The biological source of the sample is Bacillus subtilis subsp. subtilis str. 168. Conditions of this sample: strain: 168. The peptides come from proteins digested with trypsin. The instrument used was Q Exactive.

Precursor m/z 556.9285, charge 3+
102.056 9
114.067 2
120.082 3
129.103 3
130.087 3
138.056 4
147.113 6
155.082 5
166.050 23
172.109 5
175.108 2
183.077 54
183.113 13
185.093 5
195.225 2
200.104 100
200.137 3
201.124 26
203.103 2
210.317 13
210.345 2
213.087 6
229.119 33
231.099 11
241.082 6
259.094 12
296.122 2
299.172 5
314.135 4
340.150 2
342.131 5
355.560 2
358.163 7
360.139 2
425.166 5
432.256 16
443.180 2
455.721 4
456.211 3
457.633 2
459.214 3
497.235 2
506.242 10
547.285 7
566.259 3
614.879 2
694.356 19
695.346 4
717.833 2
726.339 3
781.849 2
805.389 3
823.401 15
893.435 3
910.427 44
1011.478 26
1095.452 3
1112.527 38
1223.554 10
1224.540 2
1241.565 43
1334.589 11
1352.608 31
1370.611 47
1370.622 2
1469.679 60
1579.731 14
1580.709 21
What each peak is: y1 +K at 147.11; y3 +RE at 432.26; y4 +D at 547.29; y5 +F at 694.36; y6 +E at 823.40; y7 +S at 910.43; y7^2 at 455.72; y8 +T at 1011.48; y8^2 at 506.24; y9 +T at 1112.53; y10 +E at 1241.57; y11 +E at 1370.61; y12 +V at 1469.68; b2 +AQ at 200.10; b3 +V at 299.17; y1-18 at 129.10; y1-17 at 130.09; y6-18 at 805.39; y8-18^2 at 497.24; y10-18 at 1223.55; y10-17 at 1224.54; y11-18 at 1352.61; y12-18^2 at 726.34; y13-18 at 1579.73; y13-17 at 1580.71; b2-17 at 183.08; a2 at 172.11; int. TT-28 at 175.11; int. TT-18 at 185.09; int. VE-28 at 201.12; int. TT at 203.10; int. ET-18 at 213.09; int. VE at 229.12; int. ET at 231.10; int. EE-18 at 241.08; int. EE at 259.09; int. VEE-18 at 340.15; int. EET-18 at 342.13; int. VEE at 358.16; int. EET at 360.14; immonium E at 102.06; immonium F at 120.08
Interpretation: AQVEETTSEFDREK
Certainty: firm, 99%
PTMs: none | Monoisotopic mass: 1667.7639 Da | Explained intensity: 86% | Bond coverage: 11 of 13 | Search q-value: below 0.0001 | Taxon: Bacillus subtilis